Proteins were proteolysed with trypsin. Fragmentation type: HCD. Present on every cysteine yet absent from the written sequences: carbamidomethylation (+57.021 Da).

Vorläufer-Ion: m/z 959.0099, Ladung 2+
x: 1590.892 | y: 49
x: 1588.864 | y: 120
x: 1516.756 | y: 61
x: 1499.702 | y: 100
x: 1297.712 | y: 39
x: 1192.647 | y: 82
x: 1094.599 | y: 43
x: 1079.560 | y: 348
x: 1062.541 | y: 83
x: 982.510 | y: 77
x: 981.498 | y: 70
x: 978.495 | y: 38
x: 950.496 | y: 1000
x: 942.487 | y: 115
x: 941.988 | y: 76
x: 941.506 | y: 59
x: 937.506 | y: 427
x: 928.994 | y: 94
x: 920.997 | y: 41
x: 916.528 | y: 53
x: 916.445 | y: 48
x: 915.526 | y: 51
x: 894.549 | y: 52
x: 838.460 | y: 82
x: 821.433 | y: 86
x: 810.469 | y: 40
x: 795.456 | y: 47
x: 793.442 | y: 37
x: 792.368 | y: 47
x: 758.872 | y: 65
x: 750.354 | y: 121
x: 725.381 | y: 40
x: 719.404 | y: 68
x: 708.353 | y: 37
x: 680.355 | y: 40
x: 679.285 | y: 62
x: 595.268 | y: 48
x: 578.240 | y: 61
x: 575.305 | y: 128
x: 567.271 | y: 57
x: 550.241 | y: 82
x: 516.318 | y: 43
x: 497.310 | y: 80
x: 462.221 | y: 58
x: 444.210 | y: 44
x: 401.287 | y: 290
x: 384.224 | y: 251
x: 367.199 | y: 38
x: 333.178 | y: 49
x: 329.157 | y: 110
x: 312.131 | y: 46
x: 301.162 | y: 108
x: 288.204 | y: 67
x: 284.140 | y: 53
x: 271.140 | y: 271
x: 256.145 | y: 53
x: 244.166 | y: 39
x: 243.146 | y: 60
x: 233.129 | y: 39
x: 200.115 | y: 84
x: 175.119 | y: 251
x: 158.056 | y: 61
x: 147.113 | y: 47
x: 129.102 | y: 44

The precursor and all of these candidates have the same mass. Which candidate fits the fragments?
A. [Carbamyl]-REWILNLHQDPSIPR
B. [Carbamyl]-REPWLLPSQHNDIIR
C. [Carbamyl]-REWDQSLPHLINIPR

B

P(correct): 99%
Annotation: 175.119 [y1], 200.115 [b1], 256.145 [int(PW-CO)], 284.140 [int(PW)], 288.204 [y2], 301.162 [a2], 312.131 [b2-NH3], 329.157 [b2], 401.287 [y3], 516.318 [y4], 595.268 [b4-NH3], 679.285 [int(PSQHND)], 708.353 [b5-NH3], 725.381 [b5], 750.354 [b12-NH3++], 758.872 [b12++], 810.469 [a6], 821.433 [b6-NH3], 838.460 [b6], 950.496 [p-NH3++], 982.510 [y8], 1062.541 [y9-NH3], 1079.560 [y9], 1192.647 [y10], 1499.702 [b12-NH3], 1588.864 [y13]